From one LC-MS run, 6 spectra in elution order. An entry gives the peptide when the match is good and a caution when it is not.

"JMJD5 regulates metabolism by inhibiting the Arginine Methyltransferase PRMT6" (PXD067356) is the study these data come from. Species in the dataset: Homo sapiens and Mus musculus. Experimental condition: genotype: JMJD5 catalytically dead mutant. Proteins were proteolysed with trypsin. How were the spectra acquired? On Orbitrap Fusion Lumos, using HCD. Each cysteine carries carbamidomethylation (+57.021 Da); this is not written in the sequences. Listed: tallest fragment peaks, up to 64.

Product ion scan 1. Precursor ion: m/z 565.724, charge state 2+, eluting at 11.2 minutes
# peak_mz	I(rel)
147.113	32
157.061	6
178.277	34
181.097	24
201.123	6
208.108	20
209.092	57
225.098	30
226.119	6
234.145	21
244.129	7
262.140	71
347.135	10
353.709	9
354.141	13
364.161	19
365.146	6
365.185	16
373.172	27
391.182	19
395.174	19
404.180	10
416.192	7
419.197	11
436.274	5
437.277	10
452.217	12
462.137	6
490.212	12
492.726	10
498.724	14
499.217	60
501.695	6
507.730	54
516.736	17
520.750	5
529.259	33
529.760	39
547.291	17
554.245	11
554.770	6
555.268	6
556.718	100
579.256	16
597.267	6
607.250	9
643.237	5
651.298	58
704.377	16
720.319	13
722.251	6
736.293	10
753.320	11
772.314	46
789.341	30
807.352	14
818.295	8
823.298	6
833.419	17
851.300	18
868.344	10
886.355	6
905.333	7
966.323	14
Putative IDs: {"QPSS[Phospho]PYEDK": "98%"}
Ion assignments:
556.718  prec-H2O^2+
262.140  y2
651.298  y5
209.092  b2-NH3
147.113  y1
373.172  y3-H2O
208.108  b2-H2O
391.182  y3
851.300  b7-H2O
516.736  prec-H3PO4^2+
966.323  b8-H2O
807.352  y7-H3PO4
720.319  y6-H3PO4
554.245  y4
404.180  y7-H3PO4^2+
818.295  y6
905.333  y7
244.129  y2-H2O
226.119  b2
886.355  b8-H3PO4
462.137  b4-H2O
722.251  b6-H2O
501.695  y8^2+

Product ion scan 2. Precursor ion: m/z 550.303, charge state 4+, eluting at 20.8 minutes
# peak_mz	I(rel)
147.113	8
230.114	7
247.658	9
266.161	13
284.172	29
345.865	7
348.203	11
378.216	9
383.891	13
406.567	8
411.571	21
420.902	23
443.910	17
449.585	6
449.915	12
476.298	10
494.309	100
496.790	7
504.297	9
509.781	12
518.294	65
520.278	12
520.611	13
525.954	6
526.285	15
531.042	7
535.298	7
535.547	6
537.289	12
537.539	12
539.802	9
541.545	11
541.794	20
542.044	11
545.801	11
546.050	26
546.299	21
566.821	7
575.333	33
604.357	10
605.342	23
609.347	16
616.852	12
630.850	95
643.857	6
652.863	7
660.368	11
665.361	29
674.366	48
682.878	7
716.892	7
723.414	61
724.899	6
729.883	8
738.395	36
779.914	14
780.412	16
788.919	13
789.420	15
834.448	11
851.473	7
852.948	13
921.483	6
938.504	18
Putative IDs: {"[Carbamyl]-HLRQTRTVPQSQTQPLHK": "85%", "anything else": "15%"}
Ion assignments:
494.309  y4
630.850  b10^2+
518.294  b8^2+
723.414  y6
674.366  b11^2+
738.395  b12^2+
284.172  y2
665.361  b11-H2O^2+
546.050  prec-NH3^4+
420.902  b10^3+
605.342  y5-NH3
546.299  prec-NH3^4+ 13C
938.504  y8
780.412  b13-NH3^2+
789.420  b13^2+ 13C
526.285  b13^3+
779.914  b13-H2O^2+
788.919  b13^2+
852.948  b14^2+
266.161  a2
449.915  b11^3+
509.781  b8-NH3^2+
348.203  internal PLH
834.448  y7-NH3
545.801  prec-H2O^4+
476.298  y4-H2O
378.216  b9^3+
247.658  y4^2+
729.883  b12-NH3^2+
147.113  y1
566.821  b9^2+
345.865  b8^3+
851.473  y7
230.114  internal QT
921.483  y8-NH3

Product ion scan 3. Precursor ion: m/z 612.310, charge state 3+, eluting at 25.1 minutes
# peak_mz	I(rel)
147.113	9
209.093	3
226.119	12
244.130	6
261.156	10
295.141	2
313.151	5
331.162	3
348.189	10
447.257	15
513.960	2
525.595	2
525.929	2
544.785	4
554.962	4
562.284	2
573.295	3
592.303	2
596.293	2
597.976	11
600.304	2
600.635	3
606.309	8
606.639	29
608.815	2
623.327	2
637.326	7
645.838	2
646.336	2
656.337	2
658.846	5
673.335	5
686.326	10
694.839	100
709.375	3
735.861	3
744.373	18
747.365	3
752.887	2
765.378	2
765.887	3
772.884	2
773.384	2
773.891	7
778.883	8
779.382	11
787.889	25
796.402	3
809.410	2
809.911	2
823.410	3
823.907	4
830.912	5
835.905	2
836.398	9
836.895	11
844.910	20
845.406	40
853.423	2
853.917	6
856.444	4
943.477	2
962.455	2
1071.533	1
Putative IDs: {"[Carbamyl]-ERQRLFSQGQDVSNK": "65%", "anything else": "35%"}
Ion assignments:
694.839  b11^2+
845.406  b14^2+ 13C
606.639  prec-NH3^3+
787.889  b13^2+
844.910  b14^2+
744.373  b12^2+
447.257  y4
779.382  b13-NH3^2+
836.895  b14-NH3^2+ 13C
348.189  y3
686.326  b11-NH3^2+
261.156  y2
147.113  y1
836.398  b14-NH3^2+
606.309  prec-H2O^3+
778.883  b13-H2O^2+
637.326  b10^2+
244.130  y2-NH3
856.444  b6-NH3
544.785  b8^2+
554.962  y14^3+
747.365  y7
709.375  b5-NH3
573.295  b9^2+
331.162  y3-NH3
735.861  b12-NH3^2+
596.293  b4-NH3
943.477  b7-NH3
562.284  y5
835.905  b14-H2O^2+
962.455  y9
1071.533  b8-NH3

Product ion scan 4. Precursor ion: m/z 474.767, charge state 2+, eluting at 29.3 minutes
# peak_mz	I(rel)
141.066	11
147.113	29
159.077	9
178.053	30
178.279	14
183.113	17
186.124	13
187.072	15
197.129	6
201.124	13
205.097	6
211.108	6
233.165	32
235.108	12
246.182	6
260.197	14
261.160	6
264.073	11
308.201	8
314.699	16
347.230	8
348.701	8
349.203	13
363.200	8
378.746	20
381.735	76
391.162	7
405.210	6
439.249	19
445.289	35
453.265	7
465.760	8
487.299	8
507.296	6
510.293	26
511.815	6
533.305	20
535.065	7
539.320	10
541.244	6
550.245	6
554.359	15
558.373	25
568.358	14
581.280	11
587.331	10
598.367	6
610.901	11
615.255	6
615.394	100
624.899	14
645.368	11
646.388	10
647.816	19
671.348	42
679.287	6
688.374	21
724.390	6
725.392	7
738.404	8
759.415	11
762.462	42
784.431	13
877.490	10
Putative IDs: {"ADFGLARAK": "99%"}
Ion assignments:
615.394  y6
381.735  y7^2+
762.462  y7
445.289  y4
147.113  y1
558.373  y5
439.249  y8^2+
187.072  b2
201.124  y2-NH3
877.490  y8
159.077  a2
465.760  prec-H2O^2+
308.201  y6^2+
391.162  b4
205.097  internal FG
598.367  y6-NH3

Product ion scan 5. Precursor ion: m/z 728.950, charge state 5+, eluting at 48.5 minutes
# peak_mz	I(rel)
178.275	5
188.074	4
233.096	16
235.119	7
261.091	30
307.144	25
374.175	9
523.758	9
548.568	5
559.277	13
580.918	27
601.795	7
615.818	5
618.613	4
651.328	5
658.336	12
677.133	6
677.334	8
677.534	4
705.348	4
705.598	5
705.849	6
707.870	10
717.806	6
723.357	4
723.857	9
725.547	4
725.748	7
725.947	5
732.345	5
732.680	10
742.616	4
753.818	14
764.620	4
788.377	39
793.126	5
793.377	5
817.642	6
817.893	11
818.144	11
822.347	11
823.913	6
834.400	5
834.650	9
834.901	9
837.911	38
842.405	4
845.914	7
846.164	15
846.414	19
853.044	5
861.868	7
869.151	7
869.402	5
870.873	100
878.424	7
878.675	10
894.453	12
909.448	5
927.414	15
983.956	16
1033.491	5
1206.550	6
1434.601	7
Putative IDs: {"MEIVDHALHALTDEVIIPHSGWEREPNEDCK": "90%"}
Ion assignments:
870.873  y14^2+
788.377  b14^2+
837.911  b15^2+
261.091  b2
580.918  y14^3+
307.144  y2
983.956  y16^2+
233.096  a2
927.414  y15^2+
753.818  y12^2+
559.277  b10^2+
894.453  b16^2+
822.347  y13^2+
732.680  y18^3+ 13C
723.857  b13^2+
374.175  b3
523.758  b9^2+
235.119  internal PH
861.868  y14-H2O^2+
725.748  prec-NH3^5+ 13C
732.345  y18^3+
909.448  b8
725.947  prec-NH3^5+ 13C2
1033.491  y17^2+
548.568  y13^3+
615.818  b11^2+
618.613  y15^3+
725.547  prec-NH3^5+

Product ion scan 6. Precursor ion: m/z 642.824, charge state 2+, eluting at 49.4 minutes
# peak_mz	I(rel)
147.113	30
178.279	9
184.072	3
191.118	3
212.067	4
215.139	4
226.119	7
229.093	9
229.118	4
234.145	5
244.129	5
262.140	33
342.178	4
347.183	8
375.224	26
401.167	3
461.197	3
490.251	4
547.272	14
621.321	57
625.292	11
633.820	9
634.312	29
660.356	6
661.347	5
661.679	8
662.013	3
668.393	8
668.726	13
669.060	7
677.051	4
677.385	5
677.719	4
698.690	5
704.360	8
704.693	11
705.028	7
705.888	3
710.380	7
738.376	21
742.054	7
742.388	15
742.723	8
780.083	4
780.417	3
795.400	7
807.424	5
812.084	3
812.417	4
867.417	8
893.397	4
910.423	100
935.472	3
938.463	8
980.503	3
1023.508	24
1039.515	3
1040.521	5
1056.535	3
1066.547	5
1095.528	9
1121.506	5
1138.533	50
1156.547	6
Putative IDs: {"[Carbamyl]-FRMFIGDLDK": "85%", "anything else": "15%"}
Ion assignments:
910.423  b7
1138.533  b9
262.140  y2
147.113  y1
634.312  prec-NH3^2+
375.224  y3
1023.508  b8
738.376  b5
547.272  y5
625.292  b4
633.820  prec-H2O^2+
938.463  y8
347.183  b2
710.380  a5
795.400  b6
660.356  y6
807.424  y7
1121.506  b9-NH3
244.129  y2-H2O
893.397  b7-NH3
229.118  internal DL
490.251  y4
461.197  b3-NH3
401.167  internal GDLD